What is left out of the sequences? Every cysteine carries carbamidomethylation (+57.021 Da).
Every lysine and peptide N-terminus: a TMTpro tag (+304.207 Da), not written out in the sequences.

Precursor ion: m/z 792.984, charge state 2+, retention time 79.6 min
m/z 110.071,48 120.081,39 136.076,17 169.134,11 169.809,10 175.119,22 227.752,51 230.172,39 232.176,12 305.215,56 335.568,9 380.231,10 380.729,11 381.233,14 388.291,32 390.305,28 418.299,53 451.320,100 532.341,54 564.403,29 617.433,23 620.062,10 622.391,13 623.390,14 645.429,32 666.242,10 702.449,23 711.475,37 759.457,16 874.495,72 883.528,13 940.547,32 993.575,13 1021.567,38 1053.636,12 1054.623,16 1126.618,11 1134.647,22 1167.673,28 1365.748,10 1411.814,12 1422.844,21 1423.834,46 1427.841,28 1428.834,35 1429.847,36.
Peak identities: y1 = 451.320 | y2 = 564.403 | y3 = 711.475 | y5 = 883.528 | y6 = 940.547 | y7 = 1053.636 | y8 = 1167.673 | b1 = 418.299 | b2 = 532.341 | b3 = 645.429 | b4 = 702.449 | b6 = 874.495 | b7 = 1021.567 | b8 = 1134.647 | a1 = 390.305 | a3 = 617.433 | a7 = 993.575 | Imm-F = 120.081 | cleaved tag = 305.215
Call: LNLGGDFIK
Estimated confidence: 99%
Share of listed intensity explained: 55%
Backbone bonds with an ion: 7 of 8
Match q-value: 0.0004
Protein match: Protein YIPF4 (YIPF4, Q9BSR8)
Location: 39-47

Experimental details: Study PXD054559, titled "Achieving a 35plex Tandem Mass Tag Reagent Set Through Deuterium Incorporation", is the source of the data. Derived from Homo sapiens. Conditions of this sample: material: cells. Protease: trypsin. Fragment ions were generated by HCD.